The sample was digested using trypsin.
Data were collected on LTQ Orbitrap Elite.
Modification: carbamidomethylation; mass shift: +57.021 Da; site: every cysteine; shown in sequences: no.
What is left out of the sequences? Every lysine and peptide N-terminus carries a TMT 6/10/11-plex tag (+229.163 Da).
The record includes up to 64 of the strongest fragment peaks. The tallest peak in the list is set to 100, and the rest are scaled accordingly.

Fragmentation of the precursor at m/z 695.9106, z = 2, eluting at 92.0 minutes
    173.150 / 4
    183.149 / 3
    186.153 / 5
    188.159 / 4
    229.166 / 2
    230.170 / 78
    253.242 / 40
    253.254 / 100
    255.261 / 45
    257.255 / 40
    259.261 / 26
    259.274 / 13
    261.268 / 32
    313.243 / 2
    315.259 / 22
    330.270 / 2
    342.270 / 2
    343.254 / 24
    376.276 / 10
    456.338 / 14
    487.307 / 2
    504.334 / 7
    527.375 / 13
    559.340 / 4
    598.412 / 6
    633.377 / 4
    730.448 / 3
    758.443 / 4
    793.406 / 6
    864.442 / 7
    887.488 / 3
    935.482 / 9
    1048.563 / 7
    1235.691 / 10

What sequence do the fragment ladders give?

The precursor sits at m/z 695.9106 with charge 2+, so the neutral mass is 1389.807 Da.

y series read C-terminus first; origin at water plus a proton (19.018):
y1 376.276: +357.258 = K(+229.16)
y2 504.334: +128.058 = Q
y3 633.377: +129.043 = E
y4 793.406: +160.029 = C(+57.02)
y5 864.442: +71.036 = A
y6 935.482: +71.040 = A
y7 1048.563: +113.081 = L/I
Step from the last y ion to MH+: 342.25 = L/I with the terminal +229.16

Reading from the N-terminal end, the b series starts at a proton (1.007):
b1 343.254: +342.247 = L/I with the terminal +229.16
b2 456.338: +113.084 = L/I
b3 527.375: +71.037 = A
b4 598.412: +71.037 = A
b5 758.443: +160.031 = C(+57.02)
b6 887.488: +129.045 = E
Whole peptide (MH+, less water) minus the last b ion: 485.32 = a gap that could be K(+229.16) + Q

It matches ILAACEQK, which is 1389.806 Da by calculation. Caveat: nothing in these steps tells L from I.

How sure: 99%
Ions assigned:
mz,ion
230.170,tag ion
315.259,a1
343.254,b1
376.276,y1
456.338,b2
487.307,y2-NH3
504.334,y2
527.375,b3
598.412,b4
633.377,y3
730.448,a5
758.443,b5
793.406,y4
864.442,y5
887.488,b6
935.482,y6
1048.563,y7